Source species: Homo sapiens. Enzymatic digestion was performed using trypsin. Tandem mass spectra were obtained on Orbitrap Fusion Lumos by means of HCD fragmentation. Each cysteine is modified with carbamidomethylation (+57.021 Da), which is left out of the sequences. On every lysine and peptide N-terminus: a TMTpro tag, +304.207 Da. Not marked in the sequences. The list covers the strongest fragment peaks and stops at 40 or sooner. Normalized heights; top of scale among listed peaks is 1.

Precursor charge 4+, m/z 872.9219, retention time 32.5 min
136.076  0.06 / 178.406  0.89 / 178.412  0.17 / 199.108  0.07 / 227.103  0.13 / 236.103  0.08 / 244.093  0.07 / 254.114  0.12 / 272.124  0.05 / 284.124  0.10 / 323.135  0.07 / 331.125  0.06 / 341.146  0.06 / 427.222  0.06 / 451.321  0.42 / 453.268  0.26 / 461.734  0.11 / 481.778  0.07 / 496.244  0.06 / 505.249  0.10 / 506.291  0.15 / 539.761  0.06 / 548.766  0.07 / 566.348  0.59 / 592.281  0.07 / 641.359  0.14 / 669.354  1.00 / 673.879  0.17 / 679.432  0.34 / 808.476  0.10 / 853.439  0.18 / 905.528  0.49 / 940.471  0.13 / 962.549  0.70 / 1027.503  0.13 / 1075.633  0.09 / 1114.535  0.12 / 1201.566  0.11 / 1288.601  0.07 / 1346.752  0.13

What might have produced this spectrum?
  SNYPSSSSSSSSSSSSASSSPSSLGPELDK | near certain

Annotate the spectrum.
immonium Y (136.08) | int. PE-CO (199.11) | int. PE (227.10) | int. PSS-H2O (254.11) | int. PSS (272.12) | int. GPE (284.12) | y1 (451.32) | y5++ (453.27) | y6++ (481.78) | b2 (506.29) | y2 (566.35) | a3 (641.36) | b3 (669.35) | y10++ (673.88) | y3 (679.43) | y4 (808.48) | b5 (853.44) | y5 (905.53) | b6 (940.47) | y6 (962.55) | b7 (1027.50) | y7 (1075.63) | b8 (1114.54) | b9 (1201.57) | b10 (1288.60) | y10 (1346.75)

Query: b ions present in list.
b2, b3, b5, b6, b7, b8, b9 and b10.

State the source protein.
SH2 domain-containing adapter protein E (SHE, Q5VZ18), residues 159 to 188.